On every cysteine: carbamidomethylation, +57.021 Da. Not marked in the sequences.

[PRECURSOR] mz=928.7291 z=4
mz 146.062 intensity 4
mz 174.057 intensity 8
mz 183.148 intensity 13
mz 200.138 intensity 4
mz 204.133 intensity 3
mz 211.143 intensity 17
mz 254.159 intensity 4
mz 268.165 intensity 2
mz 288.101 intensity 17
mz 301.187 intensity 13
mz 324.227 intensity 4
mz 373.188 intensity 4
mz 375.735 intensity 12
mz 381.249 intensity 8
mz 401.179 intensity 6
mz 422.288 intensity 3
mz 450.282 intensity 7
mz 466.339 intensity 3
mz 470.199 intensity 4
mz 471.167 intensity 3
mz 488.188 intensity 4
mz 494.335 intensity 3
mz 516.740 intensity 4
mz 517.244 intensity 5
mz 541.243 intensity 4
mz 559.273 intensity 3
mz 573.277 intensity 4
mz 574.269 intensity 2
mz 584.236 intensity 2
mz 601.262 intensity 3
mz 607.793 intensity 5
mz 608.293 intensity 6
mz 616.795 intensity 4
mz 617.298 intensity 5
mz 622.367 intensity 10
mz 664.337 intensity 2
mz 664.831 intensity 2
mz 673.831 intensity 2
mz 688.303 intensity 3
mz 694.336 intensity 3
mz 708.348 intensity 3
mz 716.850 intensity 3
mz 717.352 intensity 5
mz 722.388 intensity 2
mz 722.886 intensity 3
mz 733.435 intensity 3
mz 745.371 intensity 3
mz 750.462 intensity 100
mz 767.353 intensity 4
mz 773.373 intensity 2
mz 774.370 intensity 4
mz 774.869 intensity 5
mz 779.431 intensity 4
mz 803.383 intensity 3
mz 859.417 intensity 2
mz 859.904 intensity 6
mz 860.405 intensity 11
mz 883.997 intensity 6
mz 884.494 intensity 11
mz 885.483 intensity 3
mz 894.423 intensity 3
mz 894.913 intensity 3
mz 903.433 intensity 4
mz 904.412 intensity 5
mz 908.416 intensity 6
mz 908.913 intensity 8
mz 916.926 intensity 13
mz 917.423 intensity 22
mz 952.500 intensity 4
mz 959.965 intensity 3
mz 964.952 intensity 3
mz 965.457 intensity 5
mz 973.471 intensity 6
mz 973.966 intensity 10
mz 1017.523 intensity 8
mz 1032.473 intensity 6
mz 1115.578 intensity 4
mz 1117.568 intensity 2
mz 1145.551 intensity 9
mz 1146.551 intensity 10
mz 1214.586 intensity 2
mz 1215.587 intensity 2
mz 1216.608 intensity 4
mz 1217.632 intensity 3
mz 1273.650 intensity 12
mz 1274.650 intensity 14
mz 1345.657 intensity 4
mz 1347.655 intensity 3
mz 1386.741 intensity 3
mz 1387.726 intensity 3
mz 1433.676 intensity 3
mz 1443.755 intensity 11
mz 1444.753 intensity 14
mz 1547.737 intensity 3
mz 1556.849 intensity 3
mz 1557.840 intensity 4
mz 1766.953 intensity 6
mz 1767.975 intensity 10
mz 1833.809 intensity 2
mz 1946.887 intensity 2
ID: (+42.01)-MNLSAAHHQISLSDGNNIPLIGLGTYSDPRPVPGK
Confidence in the match: 0.99
Could also be: none in contention
Monoisotopic mass: 3710.8839 Da
Error: +0.9 ppm
Cleavages seen: 23 of 34
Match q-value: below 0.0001
Measured neutral mass: 3710.887 Da
Identified fragments: a1 146.062, b1 174.057, internal-IP-CO 183.148, y2 204.133, internal-IP 211.143, internal-PR 254.159, b2 288.101, y3 301.187, internal-IPL 324.227, a3 373.188, y7 2+ 375.735, internal-PLIG 381.249, b3 401.179, internal-PRPV 450.282, b4-H2O 470.199, internal-PLIGL 494.335, b9 2+ 516.740, b9 2+ M+1 517.244, b5-H2O 541.243, b10 2+ 573.277, b11-H2O 2+ 607.793, b11-NH3 2+ 608.293, b11 2+ 616.795, b11 2+ M+1 617.298, b12-H2O 2+ 664.337, b12-NH3 2+ 664.831, b13-NH3 2+ 708.348, b13 2+ 716.850, b13 2+ M+1 717.352, y14 2+ 722.388, y14 2+ M+1 722.886, y7-NH3 733.435, y7 750.462, b7 767.353, b14 2+ 774.370, b14 2+ M+1 774.869, b16 2+ 859.904, b16 2+ M+1 860.405, y17 2+ 883.997, y17 2+ M+1 884.494, b8 904.412, b17-NH3 2+ 908.416, b17-NH3 2+ M+1 908.913, b17 2+ 916.926, b17 2+ M+1 917.423, b18-NH3 2+ 964.952, b18-NH3 2+ M+1 965.457, b18 2+ 973.471, b18 2+ M+1 973.966, b9 1032.473, y10 1115.578, b10 1145.551, b10 M+1 1146.551, b11-H2O 1214.586, b11-H2O M+1 1215.587, y11 1216.608, y12 1273.650, y12 M+1 1274.650, b12 1345.657, y13 1386.741, y14 1443.755, y14 M+1 1444.753, b14 1547.737, y15 1556.849, y15 M+1 1557.840, y17 1766.953

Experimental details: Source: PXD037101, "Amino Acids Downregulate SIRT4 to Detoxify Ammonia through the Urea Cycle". Taxon: Mus musculus. Conditions of this sample: material: liver; extract: carbamyl-lysine peptide immunoenrichment. The digesting enzyme was trypsin. Mass spectrometer Orbitrap Fusion Lumos, fragmentation HCD.